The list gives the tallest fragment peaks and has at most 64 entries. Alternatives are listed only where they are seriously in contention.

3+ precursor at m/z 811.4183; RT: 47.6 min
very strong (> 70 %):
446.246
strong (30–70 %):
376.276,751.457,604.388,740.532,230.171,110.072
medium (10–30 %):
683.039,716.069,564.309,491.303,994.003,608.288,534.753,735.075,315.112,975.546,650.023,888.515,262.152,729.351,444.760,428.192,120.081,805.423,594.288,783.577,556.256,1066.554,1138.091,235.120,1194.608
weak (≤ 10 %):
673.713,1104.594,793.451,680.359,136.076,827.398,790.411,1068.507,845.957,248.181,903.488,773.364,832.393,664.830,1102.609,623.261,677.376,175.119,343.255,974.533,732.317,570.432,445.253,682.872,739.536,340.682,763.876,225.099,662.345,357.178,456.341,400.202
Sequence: [TMT6plex]-TDPHLC[Carbamidomethyl]DFLESHFLDK[TMT6plex] [99%]
PTMs: a TMT 6/10/11-plex tag on the N-terminus, carbamidomethylation on C6 and a TMT 6/10/11-plex tag on K16
Chemical formula: C104[13C]8H168N24[15N]2O32S
Theoretical neutral mass: 2431.2248 Da
Mass error: +3.4 ppm
Intensity explained: 56%
Observed mass: 2431.233 Da
Ion assignments: {"110.072": "imm. H", "120.081": "imm. F", "225.099": "internal-SH", "230.171": "whole tag", "235.120": "internal-PH", "340.682": "b4++", "376.276": "y1+", "444.760": "y5++", "446.246": "b2+", "491.303": "y2+", "534.753": "b7++", "604.388": "y3+", "608.288": "b8++", "623.261": "internal-PHLC[Carbamidomethyl]D", "662.345": "b4-H2O+", "664.830": "b9++", "680.359": "b4+", "682.872": "y9++", "729.351": "b10++", "751.457": "y4+", "832.393": "b12-H2O++", "888.515": "y5+", "975.546": "y6+", "994.003": "y14++", "1068.507": "b7+", "1104.594": "y7+"}

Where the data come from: Biological source: Rattus norvegicus. Sample conditions: material: adenohypophysis; multiplexed conditions: negative control and GnRH (gonadorelin) treated. For digestion, trypsin was used. How were the spectra acquired? On Q Exactive HF, using HCD.